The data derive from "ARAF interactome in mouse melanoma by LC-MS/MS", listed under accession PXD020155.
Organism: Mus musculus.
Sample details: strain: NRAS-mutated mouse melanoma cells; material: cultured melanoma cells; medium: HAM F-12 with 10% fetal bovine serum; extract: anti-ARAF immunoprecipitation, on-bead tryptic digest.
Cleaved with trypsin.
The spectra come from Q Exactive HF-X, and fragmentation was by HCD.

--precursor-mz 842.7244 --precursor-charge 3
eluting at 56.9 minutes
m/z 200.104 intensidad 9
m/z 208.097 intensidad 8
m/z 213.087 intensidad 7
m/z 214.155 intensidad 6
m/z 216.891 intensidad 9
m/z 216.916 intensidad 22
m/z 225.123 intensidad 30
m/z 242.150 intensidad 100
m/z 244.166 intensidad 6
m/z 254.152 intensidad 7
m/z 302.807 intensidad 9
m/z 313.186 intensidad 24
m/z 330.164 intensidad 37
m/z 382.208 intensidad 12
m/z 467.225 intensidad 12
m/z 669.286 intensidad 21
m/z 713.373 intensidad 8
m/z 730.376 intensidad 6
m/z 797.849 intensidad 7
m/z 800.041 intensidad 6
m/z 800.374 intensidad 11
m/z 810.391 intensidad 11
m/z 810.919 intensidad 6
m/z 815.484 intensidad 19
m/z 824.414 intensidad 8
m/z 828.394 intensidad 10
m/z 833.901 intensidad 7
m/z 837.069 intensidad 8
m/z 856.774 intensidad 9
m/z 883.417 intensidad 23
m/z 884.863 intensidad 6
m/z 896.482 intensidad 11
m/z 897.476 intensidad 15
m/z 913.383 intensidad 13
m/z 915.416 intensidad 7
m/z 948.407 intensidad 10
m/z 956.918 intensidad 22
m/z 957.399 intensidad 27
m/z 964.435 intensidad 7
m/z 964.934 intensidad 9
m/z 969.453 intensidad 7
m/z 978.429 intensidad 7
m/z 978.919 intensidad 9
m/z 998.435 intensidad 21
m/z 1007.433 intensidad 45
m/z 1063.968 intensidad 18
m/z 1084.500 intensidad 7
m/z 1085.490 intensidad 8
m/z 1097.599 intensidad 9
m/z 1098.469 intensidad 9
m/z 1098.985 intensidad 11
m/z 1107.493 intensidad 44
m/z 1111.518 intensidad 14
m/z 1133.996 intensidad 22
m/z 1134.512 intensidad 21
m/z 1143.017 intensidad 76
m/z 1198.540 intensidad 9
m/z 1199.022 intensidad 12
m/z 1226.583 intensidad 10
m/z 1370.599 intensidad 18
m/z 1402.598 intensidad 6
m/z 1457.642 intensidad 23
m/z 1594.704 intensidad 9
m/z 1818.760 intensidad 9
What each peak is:
200.10	int(QA)
213.09	int(PD)
214.16	a2
225.12	b2-NH3
242.15	b2
313.19	b3
330.16	y3
382.21	b4-H2O
467.23	y4
669.29	y6
797.85	y15²⁺
828.39	b9-NH3
883.42	y8
913.38	y18²⁺
956.92	y19²⁺
964.44	b20-NH3²⁺
964.93	b20-NH3²⁺ isotope
998.44	y9
1007.43	y20²⁺
1063.97	y21²⁺
1098.47	y22-H2O²⁺
1098.99	b22²⁺
1107.49	y22²⁺
1111.52	y10
1134.00	y23-H2O²⁺
1143.02	y23²⁺
1198.54	y24-NH3²⁺
1370.60	y13
1457.64	y14
1594.70	y15
Peptide: LQASLTSGSSHSGSDLDTLSDHPDV - firm, 99%
Elemental formula: C103H164N30O44
Error: -0.2 ppm
Share of listed intensity explained: 66%
Bonds covered: 15 of 24
Protein match: CLOCK-interacting pacemaker (Cipc, Q8R0W1)
Protein positions: 408-432
Protein's organism: Mus musculus
Observed mass: 2525.151 Da
Order taken from the database: L1-Q2, G8-S10, G13-D15, T18-L19, S20-D21, P23-V25